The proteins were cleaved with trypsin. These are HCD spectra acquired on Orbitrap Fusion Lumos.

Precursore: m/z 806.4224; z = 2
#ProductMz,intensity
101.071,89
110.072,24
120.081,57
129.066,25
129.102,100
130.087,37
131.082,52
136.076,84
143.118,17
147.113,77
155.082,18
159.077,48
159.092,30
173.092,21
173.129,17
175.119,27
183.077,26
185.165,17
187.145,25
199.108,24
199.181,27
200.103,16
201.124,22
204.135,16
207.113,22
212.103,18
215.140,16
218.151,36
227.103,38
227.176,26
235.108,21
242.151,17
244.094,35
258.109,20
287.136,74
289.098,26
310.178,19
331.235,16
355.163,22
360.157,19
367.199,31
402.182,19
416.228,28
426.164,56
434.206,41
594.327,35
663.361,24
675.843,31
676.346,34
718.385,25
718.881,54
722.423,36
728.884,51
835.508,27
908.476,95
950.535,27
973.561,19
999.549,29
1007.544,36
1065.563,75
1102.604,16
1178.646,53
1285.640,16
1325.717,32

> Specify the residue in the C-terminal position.
Lysine, symbol K.

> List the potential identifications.
SAQFLDDIKNLGYK, 0.99

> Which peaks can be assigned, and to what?
147.113 (y1 +K), 310.178 (y2 +Y), 367.199 (y3 +G), 594.327 (y5 +NL), 722.423 (y6 +K), 835.508 (y7 +I), 950.535 (y8 +D), 1065.563 (y9 +D), 1178.646 (y10 +L), 1325.717 (y11 +F), 663.361 (y11++), 159.077 (b2 +SA), 287.136 (b3 +Q), 434.206 (b4 +F), 129.102 (y1-H2O), 130.087 (y1-NH3), 718.385 (y12-H2O++), 718.881 (y12-NH3++), 1285.640 (b12-NH3), 131.082 (a2), 200.103 (internal AQ), 101.071 (immonium Q), 120.081 (immonium F), 136.076 (immonium Y)